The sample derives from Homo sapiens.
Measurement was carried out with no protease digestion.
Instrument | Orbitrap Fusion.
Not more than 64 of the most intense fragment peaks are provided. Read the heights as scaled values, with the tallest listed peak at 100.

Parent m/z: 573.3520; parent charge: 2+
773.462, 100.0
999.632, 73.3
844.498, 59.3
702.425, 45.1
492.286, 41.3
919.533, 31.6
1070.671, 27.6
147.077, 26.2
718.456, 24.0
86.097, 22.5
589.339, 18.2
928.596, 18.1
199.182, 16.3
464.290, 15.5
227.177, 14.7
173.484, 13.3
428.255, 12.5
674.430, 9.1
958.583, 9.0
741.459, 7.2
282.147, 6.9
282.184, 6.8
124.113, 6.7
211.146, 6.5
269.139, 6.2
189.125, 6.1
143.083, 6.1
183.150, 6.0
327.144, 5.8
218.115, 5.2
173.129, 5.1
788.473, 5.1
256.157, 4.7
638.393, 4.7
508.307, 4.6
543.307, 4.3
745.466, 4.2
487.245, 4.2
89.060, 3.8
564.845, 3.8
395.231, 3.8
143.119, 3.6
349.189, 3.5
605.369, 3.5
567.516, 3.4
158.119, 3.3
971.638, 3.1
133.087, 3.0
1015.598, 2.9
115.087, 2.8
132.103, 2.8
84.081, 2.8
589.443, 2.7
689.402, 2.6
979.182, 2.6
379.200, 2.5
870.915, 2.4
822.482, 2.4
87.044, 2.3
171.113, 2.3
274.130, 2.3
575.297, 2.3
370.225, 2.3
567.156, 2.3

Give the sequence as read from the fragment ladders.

The precursor, m/z 573.3520 with charge state 2+, has neutral mass 1144.689 Da.

With water plus a proton (19.018) as the starting point, the y ladder from the C-terminus reads:
y 147.077: +128.059 = perhaps Q, or A + G (order unknown)
y 218.115: +71.038 = A
y 428.255: +210.140 = perhaps L/I + P (order unknown)
y 638.393: +210.138 = perhaps L/I + P (order unknown)
y 822.482: +184.089 = perhaps P + S (order unknown)
y 919.533: +97.051 = P
Taking the last y ion from MH+ leaves 226.16 = a gap consistent with L/I + L/I

b fragments, read from the N-terminus, starting with one proton (1.007):
b2 227.177: +226.170 = a gap consistent with L/I + L/I
b 605.369: +378.192 = an unread stretch
b 718.456: +113.087 = L/I
b 928.596: +210.140 = perhaps L/I + P (order unknown)
b 999.632: +71.036 = A
b 1070.671: +71.039 = A
Going from the last b ion to the whole peptide (MH+ minus water): 57.02 = G

b 605.369 plus y 638.393 differs from the neutral mass plus two protons by 97.06 = P

Partial sequence: [226.170 Da]P[184.089 Da]PL[210.140 Da]AAG. Mass does not tell L from I, so L stands for either.

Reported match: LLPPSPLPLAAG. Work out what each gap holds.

226.170 = LL (calculated 226.168)
184.089 = PS (calculated 184.085)
210.140 = PL (calculated 210.137)
Its calculated mass is 1144.686 Da, and the precursor gives 1144.689.

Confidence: firm
Peak identities:
999.632	b10
492.286	internal PPSPL
919.533	y10
1070.671	b11
147.077	y2
718.456	b7
86.097	L/I immonium
589.339	internal PPSPLP
928.596	b9
199.182	a2
227.177	b2
428.255	y5
282.147	internal PPS
282.184	internal PLA
218.115	y3
638.393	y7
564.845	p-NH3^2+
395.231	internal LPPS
605.369	b6
971.638	a10
379.200	internal PPSP
822.482	y9